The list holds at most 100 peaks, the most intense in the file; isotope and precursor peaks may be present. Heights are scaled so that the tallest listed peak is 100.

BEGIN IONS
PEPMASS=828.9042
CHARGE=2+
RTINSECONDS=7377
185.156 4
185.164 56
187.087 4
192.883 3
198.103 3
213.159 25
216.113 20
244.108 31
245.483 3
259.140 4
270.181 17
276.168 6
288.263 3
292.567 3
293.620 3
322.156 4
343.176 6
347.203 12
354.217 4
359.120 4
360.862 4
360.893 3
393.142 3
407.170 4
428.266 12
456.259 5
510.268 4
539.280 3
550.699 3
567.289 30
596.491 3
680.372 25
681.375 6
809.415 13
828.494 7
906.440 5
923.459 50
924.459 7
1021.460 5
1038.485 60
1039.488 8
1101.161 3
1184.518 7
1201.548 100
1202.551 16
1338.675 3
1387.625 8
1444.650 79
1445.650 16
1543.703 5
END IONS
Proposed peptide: IVGWYDNELGYATR
Reliability: confident, 99%
Source protein: Glyceraldehyde-3-phosphate dehydrogenase (gapA, Q8KCE2)
Location: 309-322
Protein's organism: Chlorobaculum tepidum
Precursor neutral mass: 1655.794 Da
Fragment annotation:
y10	1201.548
y12	1444.650
y9	1038.485
a2	185.164
y8	923.459
int GW	244.108
y5	567.289
b2	213.159
y6	680.372
int GW-CO	216.113
b3	270.181
y10 iso1	1202.551
y12 iso1	1445.650
y7	809.415
a4	428.266
y3	347.203
y11	1387.625
y9 iso1	1039.488
y8 iso1	924.459
y10-NH3	1184.518
int VGW	343.176
y2	276.168
y6 iso1	681.375
y9-NH3	1021.460
b4	456.259
y4	510.268
int DNE	359.120
y2-NH3	259.140
int GWY	407.170
int YDN	393.142

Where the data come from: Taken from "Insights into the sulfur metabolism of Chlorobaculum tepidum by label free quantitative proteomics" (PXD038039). The sample is from Chlorobaculum tepidum TLS. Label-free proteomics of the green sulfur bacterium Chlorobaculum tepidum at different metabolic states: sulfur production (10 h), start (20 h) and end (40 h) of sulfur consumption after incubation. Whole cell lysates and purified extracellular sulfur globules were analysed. Sample details: material: whole cell lysate; time: 20 hours post incubation. Cleavage enzyme: trypsin. Dissociation method: HCD.